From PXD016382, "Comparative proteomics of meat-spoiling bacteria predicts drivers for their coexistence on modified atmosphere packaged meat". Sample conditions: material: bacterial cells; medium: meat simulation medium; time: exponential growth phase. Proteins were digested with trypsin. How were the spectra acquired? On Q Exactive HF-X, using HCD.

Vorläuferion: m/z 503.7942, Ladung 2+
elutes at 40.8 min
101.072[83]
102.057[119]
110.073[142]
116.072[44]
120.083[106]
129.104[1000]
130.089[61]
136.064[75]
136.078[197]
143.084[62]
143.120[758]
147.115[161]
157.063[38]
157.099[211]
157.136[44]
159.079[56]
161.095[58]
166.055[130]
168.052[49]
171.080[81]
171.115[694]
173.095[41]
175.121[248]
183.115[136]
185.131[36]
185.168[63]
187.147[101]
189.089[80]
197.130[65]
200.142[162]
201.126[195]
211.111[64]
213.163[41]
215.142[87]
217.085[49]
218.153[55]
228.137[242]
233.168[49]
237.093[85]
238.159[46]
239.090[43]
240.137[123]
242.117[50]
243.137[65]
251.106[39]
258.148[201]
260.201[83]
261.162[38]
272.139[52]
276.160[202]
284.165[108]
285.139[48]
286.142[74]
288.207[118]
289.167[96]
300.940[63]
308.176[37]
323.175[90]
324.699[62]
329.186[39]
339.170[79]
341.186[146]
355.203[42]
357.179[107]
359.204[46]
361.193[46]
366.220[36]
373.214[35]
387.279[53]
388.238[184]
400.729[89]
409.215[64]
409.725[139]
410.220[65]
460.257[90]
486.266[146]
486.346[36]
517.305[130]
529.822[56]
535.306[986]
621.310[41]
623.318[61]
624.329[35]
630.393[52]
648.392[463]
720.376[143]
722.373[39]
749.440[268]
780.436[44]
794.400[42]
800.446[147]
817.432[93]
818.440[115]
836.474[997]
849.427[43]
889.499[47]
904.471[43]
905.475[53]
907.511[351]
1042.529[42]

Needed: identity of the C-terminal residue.
R (arginine).

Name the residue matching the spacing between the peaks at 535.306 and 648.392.
Gap 113.086: leucine or isoleucine (L/I), residue mass 113.084.

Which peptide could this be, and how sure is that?
VASTIFVNR
Confidence in the match: near certain, 99%

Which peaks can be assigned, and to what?
y7 836.474
y4 535.306
a2 143.120
b2 171.115
y5 648.392
y8 907.511
y6 749.440
y1 175.121
b3 258.148
y3 388.238
b4-H2O 341.186
b3-H2O 240.137
immonium F 120.083
internal TI-CO 187.147
y2 289.167
internal TI 215.142
internal ST-H2O 171.080
internal ST 189.089
internal TI-H2O 197.130
y5++ 324.699
internal ST-CO 161.095
internal AS 159.079
y2-NH3 272.139
internal IF-CO 233.168
y8-H2O 889.499
internal FVN 361.193
internal IF 261.162
y6-H2O++ 366.220
internal ASTI 373.214
Another precursor seems to contribute: GVEVQAVHFHSPPYTSPR (4+), giving b2 157.099, b3 286.142, y4 460.257, y6 720.376, y7 817.432